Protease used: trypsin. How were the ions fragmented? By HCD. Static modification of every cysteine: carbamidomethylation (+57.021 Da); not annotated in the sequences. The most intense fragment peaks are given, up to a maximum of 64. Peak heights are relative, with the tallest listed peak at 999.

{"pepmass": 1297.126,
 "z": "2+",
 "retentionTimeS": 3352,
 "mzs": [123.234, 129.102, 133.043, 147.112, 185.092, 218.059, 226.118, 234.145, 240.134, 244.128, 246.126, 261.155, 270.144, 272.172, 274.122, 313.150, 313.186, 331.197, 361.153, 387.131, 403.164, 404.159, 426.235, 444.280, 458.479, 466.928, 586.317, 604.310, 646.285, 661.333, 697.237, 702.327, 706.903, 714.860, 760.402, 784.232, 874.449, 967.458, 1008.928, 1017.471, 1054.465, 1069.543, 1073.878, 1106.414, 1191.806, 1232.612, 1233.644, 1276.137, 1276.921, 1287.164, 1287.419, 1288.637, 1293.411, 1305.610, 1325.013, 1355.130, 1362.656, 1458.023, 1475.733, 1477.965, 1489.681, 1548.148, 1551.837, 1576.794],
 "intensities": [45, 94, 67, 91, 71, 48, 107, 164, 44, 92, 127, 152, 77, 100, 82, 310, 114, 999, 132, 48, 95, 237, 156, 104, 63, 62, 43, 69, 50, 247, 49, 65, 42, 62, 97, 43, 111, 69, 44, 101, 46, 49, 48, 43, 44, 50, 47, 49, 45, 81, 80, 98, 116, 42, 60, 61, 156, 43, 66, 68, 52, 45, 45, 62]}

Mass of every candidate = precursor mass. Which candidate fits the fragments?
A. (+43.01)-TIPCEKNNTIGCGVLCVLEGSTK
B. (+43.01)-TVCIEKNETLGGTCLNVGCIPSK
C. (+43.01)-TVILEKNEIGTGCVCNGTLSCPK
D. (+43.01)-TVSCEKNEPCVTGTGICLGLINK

Choice B, (+43.01)-TVCIEKNETLGGTCLNVGCIPSK. The b and y ion matches total 1 for A, 17 for B, 3 for C and 3 for D.

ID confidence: 99%
Ion assignments: y1-H2O = 129.102, immonium C(cam) = 133.043, y1 = 147.112, internal PS = 185.092, internal GC = 218.059, b2-H2O = 226.118, y2 = 234.145, b2 = 244.128, internal CI-CO = 246.126, internal CI = 274.122, y3-H2O = 313.186, y3 = 331.197, internal CIE = 403.164, b3 = 404.159, y4 = 444.280, y5 = 604.310, b5 = 646.285, y6 = 661.333, y7 = 760.402, y8 = 874.449, b8 = 1017.471, b11 = 1288.637, y12 = 1305.610, y13 = 1362.656, y14 = 1475.733, y15 = 1576.794